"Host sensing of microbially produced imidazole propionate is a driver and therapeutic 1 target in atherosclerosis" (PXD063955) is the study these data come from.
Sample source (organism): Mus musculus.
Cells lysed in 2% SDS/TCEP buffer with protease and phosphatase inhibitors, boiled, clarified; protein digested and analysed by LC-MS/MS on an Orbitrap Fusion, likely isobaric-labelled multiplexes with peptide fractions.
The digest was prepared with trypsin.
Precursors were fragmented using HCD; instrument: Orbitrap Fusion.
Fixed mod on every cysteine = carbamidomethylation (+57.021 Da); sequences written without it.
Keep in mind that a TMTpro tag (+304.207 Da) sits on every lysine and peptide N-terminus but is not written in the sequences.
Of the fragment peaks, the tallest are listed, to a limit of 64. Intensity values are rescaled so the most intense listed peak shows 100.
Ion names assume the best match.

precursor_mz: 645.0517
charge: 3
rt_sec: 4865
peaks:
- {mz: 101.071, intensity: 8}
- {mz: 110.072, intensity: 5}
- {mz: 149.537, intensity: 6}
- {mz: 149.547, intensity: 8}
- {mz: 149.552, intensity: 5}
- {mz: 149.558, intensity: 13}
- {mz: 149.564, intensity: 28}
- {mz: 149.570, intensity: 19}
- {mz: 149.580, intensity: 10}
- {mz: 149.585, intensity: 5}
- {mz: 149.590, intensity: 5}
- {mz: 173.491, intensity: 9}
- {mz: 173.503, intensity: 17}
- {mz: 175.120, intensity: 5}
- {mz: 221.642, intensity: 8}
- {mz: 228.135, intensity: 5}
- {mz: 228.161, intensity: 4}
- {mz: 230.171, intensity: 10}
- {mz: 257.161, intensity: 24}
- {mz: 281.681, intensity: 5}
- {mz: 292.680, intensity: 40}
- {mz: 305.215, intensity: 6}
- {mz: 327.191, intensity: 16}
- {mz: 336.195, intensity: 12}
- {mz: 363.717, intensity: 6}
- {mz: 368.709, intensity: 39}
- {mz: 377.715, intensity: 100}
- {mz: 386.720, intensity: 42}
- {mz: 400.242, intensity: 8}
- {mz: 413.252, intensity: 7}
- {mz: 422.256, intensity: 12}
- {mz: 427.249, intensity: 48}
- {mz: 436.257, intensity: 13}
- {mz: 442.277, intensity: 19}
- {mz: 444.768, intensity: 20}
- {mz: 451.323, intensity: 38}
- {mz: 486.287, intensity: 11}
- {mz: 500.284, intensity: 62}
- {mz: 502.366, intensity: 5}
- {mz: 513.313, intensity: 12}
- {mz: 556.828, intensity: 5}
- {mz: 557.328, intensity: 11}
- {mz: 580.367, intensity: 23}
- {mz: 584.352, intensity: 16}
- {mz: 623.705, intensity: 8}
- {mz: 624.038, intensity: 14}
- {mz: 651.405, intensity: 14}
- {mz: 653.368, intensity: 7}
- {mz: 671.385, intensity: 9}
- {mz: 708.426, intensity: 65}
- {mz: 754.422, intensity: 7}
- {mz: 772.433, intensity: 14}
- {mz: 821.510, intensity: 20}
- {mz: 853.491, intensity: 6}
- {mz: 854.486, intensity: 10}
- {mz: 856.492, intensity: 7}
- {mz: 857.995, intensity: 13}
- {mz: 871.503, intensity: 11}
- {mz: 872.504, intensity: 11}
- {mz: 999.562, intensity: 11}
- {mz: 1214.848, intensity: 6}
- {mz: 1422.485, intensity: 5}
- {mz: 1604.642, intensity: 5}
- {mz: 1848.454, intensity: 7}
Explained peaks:
- 451.323: y1
- 580.367: y2
- 651.405: y3
- 708.426: y4
- 821.510: y5
- 442.277: b1
- 221.642: b1^2+
- 513.313: b2
- 257.161: b2^2+
- 584.352: b3
- 292.680: b3^2+
- 671.385: b4
- 336.195: b4^2+
- 772.433: b5
- 386.720: b5^2+
- 871.503: b6
- 436.257: b6^2+
- 999.562: b7
- 500.284: b7^2+
- 556.828: b8^2+
- 281.681: y2-H2O^2+
- 653.368: b4-H2O
- 327.191: b4-H2O^2+
- 754.422: b5-H2O
- 377.715: b5-H2O^2+
- 853.491: b6-H2O
- 427.249: b6-H2O^2+
- 228.135: internal VQ
- 101.071: immonium Q
- 110.072: immonium H
- 305.215: whole tag
- 872.504: b6 iso1
Proposed peptides:
1) HAASTVQILGAEK (prob. 0.99)
Modifications: only the fixed ones | Formula: C73[13C]14H147N19[15N]4O25 | Precursor error: +2.2 ppm | Explained intensity: 67% | Bond coverage: 12 of 12 | Source protein: Nucleolar protein 58 (Nop58, Q6DFW4) | Position in protein: 311-323 | Species: Mus musculus